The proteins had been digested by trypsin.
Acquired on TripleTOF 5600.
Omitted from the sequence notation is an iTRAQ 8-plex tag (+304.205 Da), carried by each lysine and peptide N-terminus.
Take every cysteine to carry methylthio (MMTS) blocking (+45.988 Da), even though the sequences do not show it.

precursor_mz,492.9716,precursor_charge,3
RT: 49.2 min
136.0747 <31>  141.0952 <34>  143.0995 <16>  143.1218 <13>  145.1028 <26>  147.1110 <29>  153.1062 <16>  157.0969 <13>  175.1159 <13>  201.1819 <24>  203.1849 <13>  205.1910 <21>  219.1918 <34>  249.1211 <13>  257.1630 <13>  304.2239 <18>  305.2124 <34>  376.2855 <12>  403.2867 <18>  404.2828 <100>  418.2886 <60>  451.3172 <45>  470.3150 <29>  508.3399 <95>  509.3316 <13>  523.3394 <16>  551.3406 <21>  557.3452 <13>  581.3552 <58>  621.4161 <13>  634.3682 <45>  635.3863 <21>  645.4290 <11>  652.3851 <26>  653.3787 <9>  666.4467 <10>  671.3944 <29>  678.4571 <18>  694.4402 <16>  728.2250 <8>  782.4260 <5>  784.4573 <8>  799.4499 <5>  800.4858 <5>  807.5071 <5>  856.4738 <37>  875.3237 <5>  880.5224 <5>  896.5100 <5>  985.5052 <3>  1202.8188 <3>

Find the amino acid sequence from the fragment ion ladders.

Neutral mass 1475.893 Da (precursor m/z 492.9716, 3+).

Reading the y ions from the C-terminus, with water plus a proton (19.018) as the start:
y1 451.3172: +432.2994 = K(+304.21)
y2 508.3399: +57.0227 = G
y3 621.4161: +113.0762 = L/I
y4 678.4571: +57.0410 = G
Taking the last y ion from MH+ leaves 798.44 = a gap that this step does not resolve

b ions, from the N-terminus, starting at a proton (1.007):
b1 404.2828: +403.2755 = V with the terminal +304.21
b2 551.3406: +147.0578 = F
b3 652.3851: +101.0445 = T
b4 799.4499: +147.0648 = F
b5 856.4738: +57.0239 = G
Delta (MH+ - H2O - last b): 602.42 = a gap that this step does not resolve

VFTFGLGK matches; calculated mass 1475.896 Da. The steps do not tell L from I, so the letters chosen there are not shown by the ladders.

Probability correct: 99%
Matched peaks: {"451.3172": "y1", "508.3399": "y2", "621.4161": "y3", "678.4571": "y4", "404.2828": "b1", "551.3406": "b2", "652.3851": "b3", "799.4499": "b4", "856.4738": "b5", "634.3682": "b3-H2O", "376.2855": "a1", "523.3394": "a2"}